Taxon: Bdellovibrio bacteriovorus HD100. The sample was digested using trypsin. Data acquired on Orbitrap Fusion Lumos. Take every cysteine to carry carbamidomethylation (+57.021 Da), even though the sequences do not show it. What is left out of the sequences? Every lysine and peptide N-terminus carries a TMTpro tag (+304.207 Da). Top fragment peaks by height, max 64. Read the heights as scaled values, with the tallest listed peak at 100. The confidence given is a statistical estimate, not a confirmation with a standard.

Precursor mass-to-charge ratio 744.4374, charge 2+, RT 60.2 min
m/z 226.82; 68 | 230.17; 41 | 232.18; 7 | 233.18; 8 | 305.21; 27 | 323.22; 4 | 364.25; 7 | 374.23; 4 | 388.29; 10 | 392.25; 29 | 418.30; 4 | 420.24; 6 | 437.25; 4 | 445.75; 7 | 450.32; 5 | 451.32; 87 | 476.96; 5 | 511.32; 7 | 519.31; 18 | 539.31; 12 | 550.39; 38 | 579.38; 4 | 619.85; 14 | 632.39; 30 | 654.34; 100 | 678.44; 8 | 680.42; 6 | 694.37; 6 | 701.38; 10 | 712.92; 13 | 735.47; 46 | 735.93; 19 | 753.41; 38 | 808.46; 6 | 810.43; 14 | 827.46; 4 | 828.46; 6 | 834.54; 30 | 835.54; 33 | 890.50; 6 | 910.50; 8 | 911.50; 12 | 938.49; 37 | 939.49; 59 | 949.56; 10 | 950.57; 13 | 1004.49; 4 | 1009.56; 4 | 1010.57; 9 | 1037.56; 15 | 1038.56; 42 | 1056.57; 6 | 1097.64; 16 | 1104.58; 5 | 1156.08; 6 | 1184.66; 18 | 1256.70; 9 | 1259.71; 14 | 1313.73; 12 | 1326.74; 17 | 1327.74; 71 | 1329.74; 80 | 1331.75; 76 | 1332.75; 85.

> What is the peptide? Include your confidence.
- SFDVGQVK | very high, 99%

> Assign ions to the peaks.
m/z 305.21: intact tag
m/z 364.25: a(1)
m/z 392.25: b(1)
m/z 451.32: y(1)
m/z 511.32: a(2)
m/z 539.31: b(2)
m/z 550.39: y(2)
m/z 654.34: b(3)
m/z 678.44: y(3)
m/z 735.47: y(4)
m/z 753.41: b(4)
m/z 810.43: b(5)
m/z 834.54: y(5)
m/z 910.50: a(6)
m/z 938.49: b(6)
m/z 949.56: y(6)
m/z 1009.56: a(7)
m/z 1037.56: b(7)

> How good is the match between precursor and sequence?
The m/z should be 744.4393 in theory, so the error is -2.6 ppm.

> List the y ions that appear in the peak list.
y1, y2, y3, y4, y5 and y6.

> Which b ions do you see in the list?
b1, b2, b3, b4, b5, b6 and b7.